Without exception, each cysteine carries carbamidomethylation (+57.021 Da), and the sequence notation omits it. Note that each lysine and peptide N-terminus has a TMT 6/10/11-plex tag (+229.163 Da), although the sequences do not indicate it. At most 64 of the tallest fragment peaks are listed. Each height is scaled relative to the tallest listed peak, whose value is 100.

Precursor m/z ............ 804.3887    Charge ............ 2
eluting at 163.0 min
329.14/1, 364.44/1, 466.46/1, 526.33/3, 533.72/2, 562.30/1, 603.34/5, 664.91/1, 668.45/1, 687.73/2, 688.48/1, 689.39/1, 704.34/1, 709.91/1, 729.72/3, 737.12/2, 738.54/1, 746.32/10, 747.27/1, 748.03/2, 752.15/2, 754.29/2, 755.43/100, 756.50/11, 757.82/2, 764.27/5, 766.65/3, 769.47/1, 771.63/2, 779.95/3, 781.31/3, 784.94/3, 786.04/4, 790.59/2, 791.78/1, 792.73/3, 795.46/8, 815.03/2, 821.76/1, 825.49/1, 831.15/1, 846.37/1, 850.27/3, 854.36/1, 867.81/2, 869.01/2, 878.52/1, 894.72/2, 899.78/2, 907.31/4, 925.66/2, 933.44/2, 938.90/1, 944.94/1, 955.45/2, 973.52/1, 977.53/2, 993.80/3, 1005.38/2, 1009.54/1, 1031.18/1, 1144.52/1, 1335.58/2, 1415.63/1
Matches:
1) SFS(ph)MQDLTTIR - 0.85
2) S(ph)FSMQDLTTIR - 0.15
Modifications: phosphorylation on S3
Chemical formula: C63[13C]4H112N16[15N]O24PS
Matched intensity: 48%
Bonds covered: 2 of 10
Protein match: Receptor expression-enhancing protein 1 (Reep1, Q8BGH4)
Order not fixed by the main ion series: S1-S3, M4-D6, L7-R11
Fragment assignments for the leading candidate: 977.53: y8, 1005.38: b6, 907.31: b6-H3PO4, 1335.58: b10-H3PO4, 755.43: precursor-H3PO4++, 795.46: precursor-H2O++

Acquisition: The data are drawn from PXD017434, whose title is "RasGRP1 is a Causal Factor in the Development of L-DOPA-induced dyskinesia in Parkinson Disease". Organism(s): Mus musculus. Conditions of this sample: material: striatum; treatment: L-DOPA; extract: phosphopeptide enrichment (Fe-NTA). Proteins were cut into peptides with trypsin. These are CID spectra acquired on Orbitrap Fusion. Fragment masses are of low resolution, good to about 0.5 m/z.